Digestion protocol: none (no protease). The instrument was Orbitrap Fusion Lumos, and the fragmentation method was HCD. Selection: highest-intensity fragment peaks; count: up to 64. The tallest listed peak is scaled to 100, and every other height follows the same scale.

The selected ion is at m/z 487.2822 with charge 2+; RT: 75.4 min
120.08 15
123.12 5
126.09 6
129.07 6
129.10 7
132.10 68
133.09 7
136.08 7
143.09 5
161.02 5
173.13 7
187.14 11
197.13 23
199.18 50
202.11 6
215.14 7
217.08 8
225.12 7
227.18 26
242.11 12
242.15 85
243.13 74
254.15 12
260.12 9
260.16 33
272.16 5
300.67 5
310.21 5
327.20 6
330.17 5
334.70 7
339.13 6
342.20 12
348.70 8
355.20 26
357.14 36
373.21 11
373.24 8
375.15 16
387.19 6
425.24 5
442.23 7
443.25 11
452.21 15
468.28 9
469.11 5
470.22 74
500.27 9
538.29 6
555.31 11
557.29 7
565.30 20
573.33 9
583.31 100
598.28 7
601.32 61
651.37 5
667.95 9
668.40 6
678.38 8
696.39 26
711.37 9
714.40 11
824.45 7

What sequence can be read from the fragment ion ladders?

The uncharged mass of the precursor at m/z 487.2822 (2+) is 972.550 Da.

The y ladder begins at 19.018 (water plus a proton) and is read from the C-terminus:
y1 132.10: +113.08 = L/I
y2 260.16: +128.06 = Q
y3 373.24: +113.08 = L/I
Remainder from the last y ion to MH+: 600.32 = a gap, left open

b series (read from the N-terminus; start 1.007, a proton):
b2 227.18: +226.17 = perhaps L/I + L/I
b3 342.20: +115.02 = D
b4 443.25: +101.05 = T
b5 500.27: +57.02 = G
b6 601.32: +101.05 = T
b7 714.40: +113.08 = L/I
Gap between the last b ion and the whole peptide (MH+, less water): 241.15 = a gap, perhaps L/I + Q

The steps fix [226.17]DTGTLQL, where a mass stands for residues that they leave open. Leu and Ile weigh the same, so both are written L.

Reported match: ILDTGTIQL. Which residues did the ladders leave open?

Gap 226.17 -> IL (226.168)
Its calculated mass is 972.549 Da, and the precursor gives 972.550.

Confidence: 0.98
Labelled peaks: 132.10 = y1; 187.14 = TI-CO internal; 197.13 = TI-H2O internal; 199.18 = a2; 215.14 = TI internal; 217.08 = DT internal; 227.18 = b2; 242.11 = TGT-H2O internal; 242.15 = y2-H2O; 243.13 = y2-NH3; 254.15 = GTI-H2O internal; 260.12 = TGT internal; 260.16 = y2; 272.16 = GTI internal; 330.17 = LDT internal; 342.20 = b3; 373.21 = TGTI internal; 373.24 = y3; 375.15 = DTGT internal; 387.19 = LDTG internal; 425.24 = b4-H2O; 443.25 = b4; 500.27 = b5; 573.33 = a6; 583.31 = b6-H2O; 601.32 = b6; 696.39 = b7-H2O; 714.40 = b7; 824.45 = b8-H2O